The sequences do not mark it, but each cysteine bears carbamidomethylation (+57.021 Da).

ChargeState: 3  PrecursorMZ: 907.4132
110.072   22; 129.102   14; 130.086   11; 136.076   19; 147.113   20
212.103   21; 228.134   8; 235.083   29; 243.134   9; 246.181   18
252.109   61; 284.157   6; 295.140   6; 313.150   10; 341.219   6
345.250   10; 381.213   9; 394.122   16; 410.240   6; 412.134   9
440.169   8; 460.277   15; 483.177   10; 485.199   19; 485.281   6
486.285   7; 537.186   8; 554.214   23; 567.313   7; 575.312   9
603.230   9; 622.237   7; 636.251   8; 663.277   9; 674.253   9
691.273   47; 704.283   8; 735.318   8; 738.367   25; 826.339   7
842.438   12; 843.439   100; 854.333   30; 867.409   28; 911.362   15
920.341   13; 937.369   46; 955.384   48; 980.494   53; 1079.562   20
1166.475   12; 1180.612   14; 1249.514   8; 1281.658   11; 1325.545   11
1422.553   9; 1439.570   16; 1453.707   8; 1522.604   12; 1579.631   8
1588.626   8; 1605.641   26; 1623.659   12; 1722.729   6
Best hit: NHCAAHYTPNTGDTTVLEYDDVVK (confidence 99%)
Chemical formula: C116H174N32O42S
Labelled peaks:
110.072,Imm-H
129.102,y1-H2O
130.086,y1-NH3
136.076,Imm-Y
147.113,y1
212.103,internal PN
235.083,b2-NH3
243.134,internal LE
246.181,y2
252.109,b2
295.140,internal TPN-H2O
313.150,internal TPN
345.250,y3
394.122,internal YDD
440.169,internal HCAA
460.277,y4
483.177,b4
485.199,internal PNTGD
537.186,b5-NH3
554.214,b5
663.277,a6
691.273,b6
738.367,y6
826.339,a7
854.333,b7
867.409,y7
937.369,b8-H2O
955.384,b8
980.494,y8
1079.562,y9
1166.475,b10
1180.612,y10
1249.514,b11-H2O
1281.658,y11
1422.553,b13-NH3
1439.570,b13
1453.707,y13
1522.604,b14-H2O
1623.659,b15-H2O
1722.729,b16-H2O

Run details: Organisms in this study: Spodoptera frugiperda and Trichoplusia ni. Conditions of this sample: strain: Sf21; material: cells; extract: tryptic peptides, high pH reversed-phase prefractionated; method: MaxQuant Andromeda peak list, HCD FTMS. Digestion protease: trypsin. Multiply charged fragments may be listed at their singly charged m/z, since the data were charge-deconvoluted.